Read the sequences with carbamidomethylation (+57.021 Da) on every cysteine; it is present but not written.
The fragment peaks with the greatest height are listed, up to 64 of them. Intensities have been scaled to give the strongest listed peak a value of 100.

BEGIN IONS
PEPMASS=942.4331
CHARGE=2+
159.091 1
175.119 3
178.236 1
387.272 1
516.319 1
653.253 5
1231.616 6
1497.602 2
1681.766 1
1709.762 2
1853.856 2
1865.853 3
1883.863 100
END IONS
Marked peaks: {"y1": 175.119, "y3": 387.272, "y4": 516.319, "y11": 1231.616, "b5": 653.253, "b13": 1497.602, "b15": 1709.762, "a15": 1681.766, "precursor": 1883.863, "immonium W": 159.091}
ID: SIWEDGEEALSEEVLR with a sodium ion in place of a proton (+21.982 Da) (unlocalised)
Posterior probability: 0.40
Alternative assignments: nothing close
Precursor neutral mass: 1882.852 Da

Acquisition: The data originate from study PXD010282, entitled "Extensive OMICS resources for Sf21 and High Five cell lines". Organisms in this study: Spodoptera frugiperda and Trichoplusia ni. Experimental condition: strain: High Five; material: cells; extract: tryptic peptides, high pH reversed-phase prefractionated; method: MaxQuant Andromeda peak list, HCD FTMS. Proteins were proteolysed with trypsin. Fragments with a clear isotope pattern were recalculated as singly charged ions.